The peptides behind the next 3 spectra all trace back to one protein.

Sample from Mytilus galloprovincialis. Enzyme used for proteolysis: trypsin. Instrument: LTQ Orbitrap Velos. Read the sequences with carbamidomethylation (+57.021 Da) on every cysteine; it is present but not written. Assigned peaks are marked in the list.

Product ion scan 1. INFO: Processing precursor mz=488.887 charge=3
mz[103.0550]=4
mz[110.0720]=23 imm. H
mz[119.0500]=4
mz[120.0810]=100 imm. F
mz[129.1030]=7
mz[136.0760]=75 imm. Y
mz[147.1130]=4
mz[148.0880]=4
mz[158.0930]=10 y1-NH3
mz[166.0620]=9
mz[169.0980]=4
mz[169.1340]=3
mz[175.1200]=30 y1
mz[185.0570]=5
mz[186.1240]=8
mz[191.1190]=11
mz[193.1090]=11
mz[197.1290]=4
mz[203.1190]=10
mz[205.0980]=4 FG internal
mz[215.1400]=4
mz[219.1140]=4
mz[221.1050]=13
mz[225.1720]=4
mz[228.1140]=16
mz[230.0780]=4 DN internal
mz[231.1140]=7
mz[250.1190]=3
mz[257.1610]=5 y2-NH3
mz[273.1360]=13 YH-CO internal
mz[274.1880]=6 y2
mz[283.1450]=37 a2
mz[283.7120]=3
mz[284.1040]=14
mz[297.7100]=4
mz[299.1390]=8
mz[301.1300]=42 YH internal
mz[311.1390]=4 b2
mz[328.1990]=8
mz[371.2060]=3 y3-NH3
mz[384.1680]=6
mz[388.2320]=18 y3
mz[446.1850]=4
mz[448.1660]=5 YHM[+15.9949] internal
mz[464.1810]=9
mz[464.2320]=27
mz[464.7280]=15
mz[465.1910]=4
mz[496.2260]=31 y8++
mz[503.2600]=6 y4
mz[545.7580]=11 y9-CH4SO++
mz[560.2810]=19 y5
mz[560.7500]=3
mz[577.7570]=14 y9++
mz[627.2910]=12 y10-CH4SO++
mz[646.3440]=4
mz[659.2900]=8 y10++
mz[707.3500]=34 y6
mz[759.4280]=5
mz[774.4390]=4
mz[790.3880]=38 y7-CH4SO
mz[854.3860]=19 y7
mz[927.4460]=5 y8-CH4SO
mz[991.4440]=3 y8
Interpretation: FYYHM[+15.9949]FGDNVR
Confidence in the match: 99%

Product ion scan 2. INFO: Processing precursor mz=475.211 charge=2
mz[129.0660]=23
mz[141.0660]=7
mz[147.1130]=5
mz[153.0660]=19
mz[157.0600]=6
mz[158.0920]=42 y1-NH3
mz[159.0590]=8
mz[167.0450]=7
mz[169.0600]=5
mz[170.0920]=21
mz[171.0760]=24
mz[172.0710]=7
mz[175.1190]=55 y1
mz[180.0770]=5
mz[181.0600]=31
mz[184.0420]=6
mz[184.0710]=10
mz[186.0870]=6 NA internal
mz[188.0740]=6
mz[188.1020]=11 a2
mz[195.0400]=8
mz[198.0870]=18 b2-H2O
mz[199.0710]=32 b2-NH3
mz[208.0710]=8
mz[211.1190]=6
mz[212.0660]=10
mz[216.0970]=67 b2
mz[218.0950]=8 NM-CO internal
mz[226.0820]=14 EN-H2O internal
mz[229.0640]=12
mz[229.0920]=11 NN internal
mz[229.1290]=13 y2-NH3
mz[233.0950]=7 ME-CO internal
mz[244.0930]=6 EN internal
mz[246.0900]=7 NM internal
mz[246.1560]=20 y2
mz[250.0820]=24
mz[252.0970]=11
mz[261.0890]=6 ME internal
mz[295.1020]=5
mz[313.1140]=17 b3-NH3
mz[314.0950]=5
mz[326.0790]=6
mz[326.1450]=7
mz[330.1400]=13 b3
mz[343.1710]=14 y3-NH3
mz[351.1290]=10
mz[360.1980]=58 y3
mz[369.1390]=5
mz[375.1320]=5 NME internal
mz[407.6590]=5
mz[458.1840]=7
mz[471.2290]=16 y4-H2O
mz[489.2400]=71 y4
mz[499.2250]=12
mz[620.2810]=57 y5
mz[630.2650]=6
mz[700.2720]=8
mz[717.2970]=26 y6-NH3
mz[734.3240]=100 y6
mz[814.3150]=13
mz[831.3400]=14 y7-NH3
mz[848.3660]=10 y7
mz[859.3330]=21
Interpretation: TNNMENAR
Confidence in the match: 99%

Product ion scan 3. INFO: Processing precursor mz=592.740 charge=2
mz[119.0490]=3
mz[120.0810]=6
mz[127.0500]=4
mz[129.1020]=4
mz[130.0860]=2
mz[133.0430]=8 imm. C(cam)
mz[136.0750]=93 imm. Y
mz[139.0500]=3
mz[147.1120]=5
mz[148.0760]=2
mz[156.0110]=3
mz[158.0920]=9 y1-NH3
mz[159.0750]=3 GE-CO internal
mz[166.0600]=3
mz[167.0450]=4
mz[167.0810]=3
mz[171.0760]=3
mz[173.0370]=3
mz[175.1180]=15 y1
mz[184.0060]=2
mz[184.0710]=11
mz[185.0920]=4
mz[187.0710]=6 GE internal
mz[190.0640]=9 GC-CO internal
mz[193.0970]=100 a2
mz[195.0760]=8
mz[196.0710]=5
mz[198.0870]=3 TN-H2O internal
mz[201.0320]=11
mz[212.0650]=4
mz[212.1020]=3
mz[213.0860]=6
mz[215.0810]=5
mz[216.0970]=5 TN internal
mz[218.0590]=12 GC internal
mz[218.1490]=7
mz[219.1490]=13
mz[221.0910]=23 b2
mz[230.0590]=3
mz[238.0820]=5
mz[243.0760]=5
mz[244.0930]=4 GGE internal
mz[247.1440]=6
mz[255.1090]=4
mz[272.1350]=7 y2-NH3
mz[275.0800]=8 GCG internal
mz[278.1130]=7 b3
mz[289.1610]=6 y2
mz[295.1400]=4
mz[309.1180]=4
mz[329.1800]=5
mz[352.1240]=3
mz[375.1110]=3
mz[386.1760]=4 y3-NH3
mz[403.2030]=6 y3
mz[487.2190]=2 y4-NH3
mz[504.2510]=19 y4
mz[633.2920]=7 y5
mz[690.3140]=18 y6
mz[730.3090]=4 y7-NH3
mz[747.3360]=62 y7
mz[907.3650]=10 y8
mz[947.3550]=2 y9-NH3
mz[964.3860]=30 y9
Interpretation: GYGCGGETNNR
Confidence in the match: 99%

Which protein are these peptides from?
MAM domain-containing protein (MGAL_10B081877, A0A8B6DC97).

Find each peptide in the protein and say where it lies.
GYGCGGETNNR (206-216), TNNMENAR (277-284), FYYHMFGDNVR (299-309).

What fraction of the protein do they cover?
The coverage comes to 30 of 378 residues, or 8%.